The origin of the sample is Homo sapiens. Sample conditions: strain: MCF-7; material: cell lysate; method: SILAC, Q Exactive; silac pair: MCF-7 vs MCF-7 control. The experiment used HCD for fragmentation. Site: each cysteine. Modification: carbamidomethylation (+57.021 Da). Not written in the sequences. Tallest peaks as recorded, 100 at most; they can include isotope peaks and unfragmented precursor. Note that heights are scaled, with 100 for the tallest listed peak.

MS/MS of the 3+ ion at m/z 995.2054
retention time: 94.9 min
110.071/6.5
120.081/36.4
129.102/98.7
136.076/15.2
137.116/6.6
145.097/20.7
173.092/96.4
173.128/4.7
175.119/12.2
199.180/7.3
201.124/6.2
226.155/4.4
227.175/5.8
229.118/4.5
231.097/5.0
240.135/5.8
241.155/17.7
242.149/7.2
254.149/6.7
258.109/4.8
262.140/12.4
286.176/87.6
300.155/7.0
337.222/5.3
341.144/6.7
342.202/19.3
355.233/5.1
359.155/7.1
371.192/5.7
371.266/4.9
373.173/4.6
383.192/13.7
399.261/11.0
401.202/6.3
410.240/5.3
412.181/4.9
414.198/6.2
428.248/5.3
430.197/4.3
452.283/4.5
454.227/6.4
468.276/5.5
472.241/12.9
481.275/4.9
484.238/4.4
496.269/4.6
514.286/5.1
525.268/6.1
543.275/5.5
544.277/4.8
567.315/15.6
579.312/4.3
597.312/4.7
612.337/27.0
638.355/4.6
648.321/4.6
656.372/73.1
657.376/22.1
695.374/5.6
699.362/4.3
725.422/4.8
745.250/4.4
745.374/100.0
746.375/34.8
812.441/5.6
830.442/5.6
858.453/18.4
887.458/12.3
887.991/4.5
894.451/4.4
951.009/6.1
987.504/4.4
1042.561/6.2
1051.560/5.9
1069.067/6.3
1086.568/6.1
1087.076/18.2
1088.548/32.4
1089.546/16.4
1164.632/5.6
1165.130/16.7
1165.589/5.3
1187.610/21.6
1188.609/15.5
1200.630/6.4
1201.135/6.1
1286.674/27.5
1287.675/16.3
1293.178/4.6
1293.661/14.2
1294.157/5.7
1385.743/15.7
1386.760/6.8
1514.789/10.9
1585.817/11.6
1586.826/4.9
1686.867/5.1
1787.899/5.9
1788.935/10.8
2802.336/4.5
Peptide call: TALLDAAGVASLLTTAEVVVTEIPKEEKD [99%]
Mods: none; Elemental formula: C131H223N31O47; Monoisotopic mass: 2982.6013 Da; Backbone bonds with an ion: 20 of 28; From protein: 60 kDa heat shock protein, mitochondrial (HSPD1, P10809); Location: 527-555; Taxon: Homo sapiens; Neutral mass: 2982.594 Da; Order taken from the database: T1-A2, G8-V9, A10-L12, K25-E27, K28-D29
Fragment annotation:
145.097 a2
173.092 b2
173.128 internal SL-CO
199.180 internal LL-CO
201.124 internal SL
226.155 internal PK
227.175 internal LL
229.118 internal LD
231.097 internal TE
258.109 internal DAA
262.140 y2
286.176 b3
300.155 internal LDA
342.202 internal LLD
371.192 internal LDAA
371.266 a4
373.173 y3-H2O
399.261 b4
401.202 internal TAEV
484.238 internal PKEE
496.269 b5-H2O
514.286 b5
567.315 b6-H2O
612.337 internal PKEEK
638.355 b7-H2O
648.321 y5
656.372 b7
657.376 b7 iso1
695.374 b8-H2O
745.374 y6
746.375 y6 iso1
812.441 b9
858.453 y7
894.451 y16^2
951.009 y17^2
987.504 y8
1042.561 y19-NH3^2
1086.568 y20^2
1088.548 y9
1089.546 y9 iso1
1164.632 y22^2
1187.610 y10
1188.609 y10 iso1
1286.674 y11
1287.675 y11 iso1
1293.178 y25^2
1385.743 y12
1514.789 y13
1585.817 y14
1586.826 y14 iso1
1686.867 y15
1787.899 y16